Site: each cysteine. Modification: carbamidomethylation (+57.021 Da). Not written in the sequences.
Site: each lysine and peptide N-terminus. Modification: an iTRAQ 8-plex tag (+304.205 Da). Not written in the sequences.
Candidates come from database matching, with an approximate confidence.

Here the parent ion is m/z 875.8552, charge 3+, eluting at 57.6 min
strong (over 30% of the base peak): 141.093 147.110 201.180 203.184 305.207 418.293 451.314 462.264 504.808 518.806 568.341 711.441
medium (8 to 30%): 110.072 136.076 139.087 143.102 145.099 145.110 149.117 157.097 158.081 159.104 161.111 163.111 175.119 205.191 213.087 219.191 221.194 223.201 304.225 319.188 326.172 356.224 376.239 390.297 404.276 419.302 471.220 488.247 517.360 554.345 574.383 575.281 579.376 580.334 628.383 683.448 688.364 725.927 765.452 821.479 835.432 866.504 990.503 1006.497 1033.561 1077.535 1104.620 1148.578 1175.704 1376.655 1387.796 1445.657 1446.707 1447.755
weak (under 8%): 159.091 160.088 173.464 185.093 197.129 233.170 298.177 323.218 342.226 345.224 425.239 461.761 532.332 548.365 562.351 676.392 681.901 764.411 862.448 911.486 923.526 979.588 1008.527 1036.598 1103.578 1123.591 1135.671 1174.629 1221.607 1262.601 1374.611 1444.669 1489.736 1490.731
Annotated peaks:
- 451.31: y1
- 579.38: y2
- 765.45: y3
- 866.50: y4
- 979.59: y5
- 1175.70: y7
- 1387.80: y9
- 1104.62: y14++
- 418.29: b1
- 725.93: b8++
- 562.35: y2-NH3
- 425.24: y4-NH3++
- 390.30: a1
- 159.09: imm W
Peptide call: IPFSGKPDPVITWQK, 99%
Mods: only the fixed ones | Monoisotopic mass: 2624.5458 Da | Intensity explained: 16% | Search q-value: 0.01

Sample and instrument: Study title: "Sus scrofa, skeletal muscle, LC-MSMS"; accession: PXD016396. The sample comes from Sus scrofa domesticus. Sample details: run type: fraction series; strain: Duroc x Landrace x Large White crossbred; material: longissimus dorsi skeletal muscle; multiplexed diets: control (1.31% lysine), lysine deficiency (0.83% lysine), lysine rescue, pooled reference; fraction: 8. Peptides were generated by digestion with trypsin. Spectra were acquired by HCD fragmentation; the instrument was Orbitrap Fusion.